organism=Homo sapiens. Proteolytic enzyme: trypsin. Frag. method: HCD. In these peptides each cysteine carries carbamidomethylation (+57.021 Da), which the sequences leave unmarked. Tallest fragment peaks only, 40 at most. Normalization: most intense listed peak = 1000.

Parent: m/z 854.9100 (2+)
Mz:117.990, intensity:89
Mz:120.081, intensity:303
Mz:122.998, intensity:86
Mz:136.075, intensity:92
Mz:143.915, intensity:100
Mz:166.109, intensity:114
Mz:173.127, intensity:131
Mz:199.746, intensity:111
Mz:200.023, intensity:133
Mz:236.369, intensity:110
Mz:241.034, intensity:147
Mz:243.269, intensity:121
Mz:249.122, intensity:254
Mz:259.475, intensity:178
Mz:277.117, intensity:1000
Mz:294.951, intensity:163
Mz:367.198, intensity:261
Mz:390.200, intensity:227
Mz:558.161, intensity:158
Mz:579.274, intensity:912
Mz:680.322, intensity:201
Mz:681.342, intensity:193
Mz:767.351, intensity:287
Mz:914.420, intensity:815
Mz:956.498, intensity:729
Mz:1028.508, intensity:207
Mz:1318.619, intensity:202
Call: FELYQIFSTPDYGK with an M+1 precursor
Est. probability: 0.80
Runners-up: FELYQ[Deamidated]IFSTPDYGK [0.05]
Organism: Homo sapiens
Fragment ions, taking the likeliest candidate: 120.081 [F immonium], 136.075 [Y immonium], 249.122 [a2], 277.117 [b2], 367.198 [y3], 390.200 [b3], 579.274 [y5], 680.322 [y6], 767.351 [y7], 914.420 [y8], 1028.508 [b8], 1318.619 [y11]